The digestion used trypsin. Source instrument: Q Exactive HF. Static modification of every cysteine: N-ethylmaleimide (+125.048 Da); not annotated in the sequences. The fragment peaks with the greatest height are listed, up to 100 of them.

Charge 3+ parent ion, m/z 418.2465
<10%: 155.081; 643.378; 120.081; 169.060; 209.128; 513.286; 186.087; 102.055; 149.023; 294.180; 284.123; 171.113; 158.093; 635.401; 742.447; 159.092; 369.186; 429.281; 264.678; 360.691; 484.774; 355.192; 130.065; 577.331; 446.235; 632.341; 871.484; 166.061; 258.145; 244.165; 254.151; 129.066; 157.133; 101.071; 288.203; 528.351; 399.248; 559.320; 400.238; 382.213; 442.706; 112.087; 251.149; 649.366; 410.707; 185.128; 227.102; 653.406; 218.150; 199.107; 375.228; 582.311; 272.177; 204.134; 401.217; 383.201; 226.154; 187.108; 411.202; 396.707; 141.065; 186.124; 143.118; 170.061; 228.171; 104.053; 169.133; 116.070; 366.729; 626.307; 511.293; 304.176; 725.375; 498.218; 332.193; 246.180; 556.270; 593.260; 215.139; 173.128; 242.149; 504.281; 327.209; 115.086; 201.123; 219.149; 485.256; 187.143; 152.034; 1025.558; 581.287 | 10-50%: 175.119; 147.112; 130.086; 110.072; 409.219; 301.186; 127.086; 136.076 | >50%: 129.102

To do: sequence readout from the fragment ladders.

The 3+ precursor at m/z 418.2465 corresponds to a neutral mass of 1251.718 Da.

y series, read from the C-terminus, beginning at water plus a proton (19.018):
y1 147.112: +128.094 = K
y2 244.165: +97.053 = P
y3 301.186: +57.021 = G
y4 429.281: +128.095 = K
y5 528.351: +99.070 = V
y6 643.378: +115.027 = D
y7 742.447: +99.069 = V
y8 871.484: +129.037 = E
y10 1025.558: +154.074 = a gap, perhaps G + P
From the last y ion to the intact peptide (MH+): 227.17 = a gap, perhaps K + V

b ladder (N-terminus first), start = proton (1.007):
b2 228.171: +227.164 = a gap, perhaps K + V
b? 511.293: +283.122 = a gap, perhaps P + W
b? 725.375: +214.082 = a gap, perhaps D + V

Partial sequence: (227.164 Da)(154.074 Da)EVDVKGPK.

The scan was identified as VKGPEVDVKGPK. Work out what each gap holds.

VK accounts for the 227.164 gap (calc. 227.163).
GP accounts for the 154.074 gap (calc. 154.074).
Total: 1251.719 Da calculated, 1251.718 Da from the precursor.

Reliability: confident, 99%
What each peak is: 102.06 immonium E | 129.10 y1-18 | 130.09 y1-17 | 147.11 y1 | 226.15 y2-18 | 228.17 b2 | 244.17 y2 | 264.68 y5(2+) | 284.12 internal-GPE | 301.19 y3 | 429.28 y4 | 484.77 y9(2+) | 504.28 y10-18(2+) | 511.29 b5 | 513.29 y10(2+) | 528.35 y5 | 577.33 y11(2+) | 643.38 y6 | 725.38 b7 | 742.45 y7 | 871.48 y8 | 1025.56 y10
Probable co-eluting peptide: KGDEYVINGQK, 3+, precursor 417.55. Ions: 186.12 b2 | 332.19 y3 | 446.24 y4 | 559.32 y5 | 593.26 b5